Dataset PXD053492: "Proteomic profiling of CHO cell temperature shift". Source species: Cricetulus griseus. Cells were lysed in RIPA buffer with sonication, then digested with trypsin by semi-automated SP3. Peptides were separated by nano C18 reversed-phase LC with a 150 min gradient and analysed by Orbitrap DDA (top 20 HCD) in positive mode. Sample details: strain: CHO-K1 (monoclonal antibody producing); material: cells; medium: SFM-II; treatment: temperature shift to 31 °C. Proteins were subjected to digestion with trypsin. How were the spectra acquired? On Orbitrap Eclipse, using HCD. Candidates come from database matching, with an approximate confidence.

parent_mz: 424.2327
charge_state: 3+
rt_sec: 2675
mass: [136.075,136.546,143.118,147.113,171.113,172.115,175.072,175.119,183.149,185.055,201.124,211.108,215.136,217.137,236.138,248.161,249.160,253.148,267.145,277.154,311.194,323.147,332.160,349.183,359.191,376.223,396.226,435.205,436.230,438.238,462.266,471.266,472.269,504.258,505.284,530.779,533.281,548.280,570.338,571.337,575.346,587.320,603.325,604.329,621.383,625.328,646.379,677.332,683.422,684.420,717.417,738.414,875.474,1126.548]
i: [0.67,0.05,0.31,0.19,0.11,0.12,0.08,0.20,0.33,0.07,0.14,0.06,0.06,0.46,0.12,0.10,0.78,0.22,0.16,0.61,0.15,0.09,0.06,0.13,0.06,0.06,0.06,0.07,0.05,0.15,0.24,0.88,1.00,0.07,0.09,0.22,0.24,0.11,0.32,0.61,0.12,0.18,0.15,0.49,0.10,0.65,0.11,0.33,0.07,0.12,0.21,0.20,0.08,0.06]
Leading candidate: PIGQHIYLSSR, probability 0.99
PTMs: none | Formula: C57H91N17O16 | Calculated monoisotopic mass: 1269.6830 Da | Precursor mass error: -5.3 ppm | Measured neutral mass: 1269.676 Da | Cleavage: one end was not made by the enzyme | Order not fixed by the main ion series: G3-Q4
Peak labels:
immonium Y 136.075
y1 175.119
a2 183.149
b5 2+ 267.145
internal GQH 323.147
y3-NH3 332.160
y3 349.183
b4 396.226
internal IGQH 436.230
y7 2+ 438.238
y4 462.266
b9 2+ 505.284
y9 2+ 530.779
b5 533.281
y10 2+ 587.320
y5 625.328
y6 738.414
y7 875.474